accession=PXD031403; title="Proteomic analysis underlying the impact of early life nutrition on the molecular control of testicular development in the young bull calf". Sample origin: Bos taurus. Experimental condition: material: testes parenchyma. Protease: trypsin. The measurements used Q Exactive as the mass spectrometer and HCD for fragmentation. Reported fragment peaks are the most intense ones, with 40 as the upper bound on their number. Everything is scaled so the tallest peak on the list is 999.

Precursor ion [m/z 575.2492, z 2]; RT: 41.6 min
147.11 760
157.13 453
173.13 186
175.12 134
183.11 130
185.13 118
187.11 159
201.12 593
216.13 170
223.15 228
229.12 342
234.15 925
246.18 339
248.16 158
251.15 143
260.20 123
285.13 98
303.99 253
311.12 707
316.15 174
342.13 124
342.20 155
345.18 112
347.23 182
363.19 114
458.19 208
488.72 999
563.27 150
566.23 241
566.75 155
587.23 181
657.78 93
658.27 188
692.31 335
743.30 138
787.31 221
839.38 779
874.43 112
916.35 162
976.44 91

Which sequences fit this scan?
(+42.01)-MHFEAEESK (confidence 0.99)

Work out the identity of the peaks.
147.11 y(1)
234.15 y(2)
363.19 y(3)
563.27 y(5)
692.31 y(6)
839.38 y(7)
976.44 y(8)
488.72 y(8)^2
311.12 b(2)
458.19 b(3)
587.23 b(4)
658.27 b(5)
787.31 b(6)
916.35 b(7)
216.13 y(2)-H2O
345.18 y(3)-H2O
566.23 p-H2O^2
285.13 internal-HF